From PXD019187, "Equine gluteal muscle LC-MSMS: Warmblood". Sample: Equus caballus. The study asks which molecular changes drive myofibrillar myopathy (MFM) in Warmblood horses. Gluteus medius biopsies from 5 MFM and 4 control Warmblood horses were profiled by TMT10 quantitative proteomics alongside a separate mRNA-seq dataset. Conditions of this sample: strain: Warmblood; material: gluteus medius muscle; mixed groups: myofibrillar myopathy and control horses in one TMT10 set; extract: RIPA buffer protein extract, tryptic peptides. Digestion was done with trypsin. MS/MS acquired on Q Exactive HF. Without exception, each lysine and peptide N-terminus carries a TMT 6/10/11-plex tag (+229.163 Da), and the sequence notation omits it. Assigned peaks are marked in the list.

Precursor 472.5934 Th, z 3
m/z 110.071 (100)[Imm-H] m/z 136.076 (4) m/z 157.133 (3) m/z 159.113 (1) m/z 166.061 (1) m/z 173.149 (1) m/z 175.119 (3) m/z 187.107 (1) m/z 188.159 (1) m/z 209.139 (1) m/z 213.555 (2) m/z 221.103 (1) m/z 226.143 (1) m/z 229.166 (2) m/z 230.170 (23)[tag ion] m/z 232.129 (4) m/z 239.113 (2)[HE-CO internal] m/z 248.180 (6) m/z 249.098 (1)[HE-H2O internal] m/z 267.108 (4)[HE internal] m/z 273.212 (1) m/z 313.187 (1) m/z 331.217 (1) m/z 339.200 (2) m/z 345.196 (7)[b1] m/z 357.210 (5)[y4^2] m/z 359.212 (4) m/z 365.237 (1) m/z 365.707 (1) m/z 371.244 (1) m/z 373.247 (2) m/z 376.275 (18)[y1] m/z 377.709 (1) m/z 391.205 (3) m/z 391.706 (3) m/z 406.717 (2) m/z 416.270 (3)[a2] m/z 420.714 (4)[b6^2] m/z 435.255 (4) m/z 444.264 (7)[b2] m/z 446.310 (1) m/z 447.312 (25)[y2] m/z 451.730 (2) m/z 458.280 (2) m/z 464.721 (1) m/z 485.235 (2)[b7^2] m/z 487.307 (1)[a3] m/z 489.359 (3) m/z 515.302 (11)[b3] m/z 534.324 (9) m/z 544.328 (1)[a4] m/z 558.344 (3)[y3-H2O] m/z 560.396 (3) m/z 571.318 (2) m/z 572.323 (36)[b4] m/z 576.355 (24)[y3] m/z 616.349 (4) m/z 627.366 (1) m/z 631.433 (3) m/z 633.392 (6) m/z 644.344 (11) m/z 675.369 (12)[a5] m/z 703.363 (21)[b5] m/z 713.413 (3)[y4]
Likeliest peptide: DVAGMHEAK
ID confidence: secure
Modifications: only the fixed ones
Calculated mass: 1414.7644 Da
Error: -4.3 ppm
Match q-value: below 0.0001
Organism: Equus caballus
Observed mass: 1414.758 Da
Residues the ladder does not order: none